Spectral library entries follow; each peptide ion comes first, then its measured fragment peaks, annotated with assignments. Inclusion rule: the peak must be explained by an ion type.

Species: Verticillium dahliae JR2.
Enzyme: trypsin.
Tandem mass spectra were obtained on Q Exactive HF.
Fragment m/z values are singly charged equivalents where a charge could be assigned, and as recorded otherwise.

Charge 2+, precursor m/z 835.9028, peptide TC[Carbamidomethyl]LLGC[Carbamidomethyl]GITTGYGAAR
133.043 = 1 "immonium C(cam)", 171.113 = 2 "internal-LG", 175.119 = 7 "y1", 199.181 = 2 "internal-LL-CO", 218.060 = 1 "internal-GC[Carbamidomethyl]", 227.176 = 1 "internal-LL"
234.090 = 5 "a2", 246.126 = 4 "internal-C[Carbamidomethyl]L-CO", 246.154 = 2 "y2", 262.085 = 52 "b2", 274.121 = 4 "internal-C[Carbamidomethyl]L", 331.145 = 2 "internal-LGC[Carbamidomethyl]"
374.214 = 6 "y4", 375.169 = 40 "b3", 387.203 = 2 "internal-C[Carbamidomethyl]LL", 388.167 = 1 "internal-LGC[Carbamidomethyl]G", 432.192 = 2 "internal-C[Carbamidomethyl]GIT", 488.255 = 2 "b4"
537.280 = 2 "y5", 545.269 = 1 "b5", 594.298 = 11 "y6", 695.354 = 8 "y7", 744.316 = 1 "b7-H2O", 796.394 = 37 "y8"
909.477 = 5 "y9", 966.497 = 31 "y10", 1126.531 = 23 "y11", 1165.528 = 1 "y12-H2O", 1183.551 = 100 "y12", 1296.633 = 46 "y13"
1409.724 = 20 "y14"
Match probability: 99%

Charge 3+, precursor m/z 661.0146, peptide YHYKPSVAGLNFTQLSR
158.092 = 3 "y1-NH3", 175.119 = 14 "y1", 228.135 = 6 "internal-LN", 262.151 = 9 "y2", 273.135 = 14 "a2", 292.164 = 5 "internal-YK"
301.130 = 69 "b2", 355.199 = 3 "internal-PSVA", 375.238 = 10 "y3", 464.193 = 24 "b3", 503.295 = 23 "y4", 592.285 = 6 "b4"
604.342 = 65 "y5", 751.411 = 54 "y6", 847.446 = 16 "y7-H2O", 848.426 = 13 "y7-NH3", 865.453 = 100 "y7", 875.432 = 6 "b7"
946.474 = 3 "b8", 978.531 = 11 "y8", 1003.493 = 17 "b9", 1018.523 = 11 "y9-NH3", 1035.560 = 42 "y9", 1088.588 = 8 "y10-H2O"
1089.566 = 5 "y10-NH3", 1106.596 = 25 "y10", 1116.576 = 8 "b10", 1389.743 = 9 "y13"
Match probability: 99%

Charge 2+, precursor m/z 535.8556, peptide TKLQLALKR
84.045 = 7 "immonium Q-NH3", 84.082 = 17 "immonium K-NH3", 86.097 = 17 "immonium L/I", 175.120 = 23 "y1", 185.130 = 2 "internal-LA", 212.140 = 10 "b2-H2O"
213.123 = 3 "b2-NH3", 230.150 = 33 "b2", 242.150 = 7 "internal-LQ", 303.214 = 4 "y2", 325.224 = 11 "b3-H2O", 343.234 = 16 "b3"
355.234 = 2 "internal-LQL", 356.231 = 2 "y6-NH3^2", 416.299 = 6 "y3", 426.274 = 1 "internal-LQLA", 471.294 = 3 "b4", 476.819 = 2 "y8-NH3^2"
487.335 = 25 "y4", 600.420 = 36 "y5", 711.456 = 5 "y6-NH3", 728.479 = 55 "y6", 824.540 = 5 "y7-NH3", 841.564 = 100 "y7"
969.659 = 19 "y8", 1070.707 = 69 "precursor"
Match probability: 99%

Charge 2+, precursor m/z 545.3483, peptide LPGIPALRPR
86.097 = 7 "immonium L/I", 127.087 = 1 "internal-PG-CO", 155.082 = 5 "internal-PG", 175.119 = 2 "y1", 183.150 = 3 "a2", 211.144 = 3 "b2"
240.171 = 5 "a3", 250.155 = 1 "b3-H2O", 268.166 = 22 "b3", 272.172 = 3 "y2", 346.714 = 1 "y6-NH3^2", 353.255 = 18 "a4"
381.249 = 4 "b4", 438.280 = 1 "internal-PALR", 480.291 = 2 "y9-NH3^2", 692.420 = 11 "y6-NH3", 709.448 = 51 "y6", 822.529 = 2 "y7"
879.553 = 5 "y8", 976.606 = 35 "y9", 1089.691 = 100 "precursor"
Match probability: 99%

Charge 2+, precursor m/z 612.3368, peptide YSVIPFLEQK
86.097 = 19 "immonium L/I", 101.071 = 2 "immonium Q", 120.081 = 12 "immonium F", 129.102 = 8 "y1-H2O", 130.086 = 2 "y1-NH3", 136.076 = 47 "immonium Y"
147.113 = 6 "y1", 183.150 = 2 "internal-IP-CO", 185.165 = 7 "internal-VI-CO", 187.107 = 3 "internal-SV", 211.143 = 1 "internal-IP", 213.159 = 2 "internal-VI"
217.133 = 6 "internal-PF-CO", 223.108 = 14 "a2", 233.092 = 24 "b2-H2O", 243.134 = 2 "internal-LE", 245.128 = 12 "internal-PF", 251.103 = 21 "b2"
257.160 = 5 "y2-H2O", 258.143 = 3 "y2-NH3", 275.170 = 7 "y2", 332.161 = 59 "b3-H2O", 350.170 = 12 "b3", 358.212 = 11 "internal-IPF"
381.213 = 3 "y6^2", 386.204 = 9 "y3-H2O", 404.215 = 6 "y3", 487.254 = 12 "internal-PFLE", 517.296 = 11 "y4", 615.312 = 9 "internal-PFLEQ"
664.368 = 5 "y5", 743.409 = 2 "y6-H2O", 761.419 = 100 "y6", 874.505 = 18 "y7", 973.567 = 7 "y8"
Match probability: 99%

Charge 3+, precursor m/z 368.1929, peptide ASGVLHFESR
86.097 = 31 "immonium L/I", 110.072 = 32 "immonium H", 112.088 = 1 "immonium R-NH3", 120.082 = 4 "immonium F", 129.102 = 14 "internal-GV-CO", 131.082 = 25 "a2"
145.061 = 2 "internal-SG", 157.097 = 4 "internal-GV", 158.092 = 2 "y1-NH3", 159.077 = 14 "b2", 175.119 = 8 "y1", 223.155 = 6 "internal-LH-CO"
244.129 = 15 "internal-SGV", 245.126 = 4 "y2-NH3", 251.150 = 13 "internal-LH", 257.138 = 4 "internal-HF-CO", 262.151 = 30 "y2", 285.134 = 4 "internal-HF"
391.193 = 12 "y3", 407.238 = 2 "internal-GVLH", 516.268 = 6 "y9^2", 538.262 = 70 "y4", 675.321 = 100 "y5", 788.405 = 36 "y6"
944.493 = 9 "y8"
Match probability: 99%